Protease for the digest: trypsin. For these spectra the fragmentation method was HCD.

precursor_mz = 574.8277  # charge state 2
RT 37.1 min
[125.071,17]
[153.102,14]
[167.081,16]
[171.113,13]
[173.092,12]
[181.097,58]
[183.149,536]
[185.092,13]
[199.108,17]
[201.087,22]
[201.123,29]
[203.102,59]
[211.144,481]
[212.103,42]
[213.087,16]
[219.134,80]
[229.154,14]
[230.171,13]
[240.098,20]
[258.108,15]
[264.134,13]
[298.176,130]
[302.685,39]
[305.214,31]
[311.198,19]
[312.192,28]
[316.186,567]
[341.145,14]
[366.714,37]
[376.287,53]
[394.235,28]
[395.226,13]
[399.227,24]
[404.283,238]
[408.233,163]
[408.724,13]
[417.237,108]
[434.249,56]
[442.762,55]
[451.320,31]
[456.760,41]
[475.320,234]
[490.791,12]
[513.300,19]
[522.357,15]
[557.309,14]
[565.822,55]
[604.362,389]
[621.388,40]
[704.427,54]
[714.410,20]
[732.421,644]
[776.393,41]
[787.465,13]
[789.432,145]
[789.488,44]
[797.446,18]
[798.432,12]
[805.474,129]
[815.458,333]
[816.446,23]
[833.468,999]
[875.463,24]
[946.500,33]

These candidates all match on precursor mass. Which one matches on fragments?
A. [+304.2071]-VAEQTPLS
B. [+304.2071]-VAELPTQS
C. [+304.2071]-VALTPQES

Answer: A
The number of matched b and y ions is 8 for A, 3 for B and 2 for C.

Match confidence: confident, 99%
Fragment annotation: int(TP-CO) (171.113), int(AE-CO) (173.092), int(TP-H2O) (181.097), int(PL-CO) (183.149), int(TP) (199.108), int(AE) (201.087), y2-H2O+ (201.123), int(PL) (211.144), y2+ (219.134), int(EQ-H2O) (240.098), int(EQ) (258.108), y3-H2O+ (298.176), intact tag (305.214), int(TPL) (312.192), y3+ (316.186), a1+ (376.287), y4-H2O+ (399.227), b1+ (404.283), y4+ (417.237), b2+ (475.320), parent-H2O++ (565.822), b3+ (604.362), a4+ (704.427), b4-H2O+ (714.410), b4+ (732.421), a5+ (805.474), b5-H2O+ (815.458), b5-NH3+ (816.446), b5+ (833.468)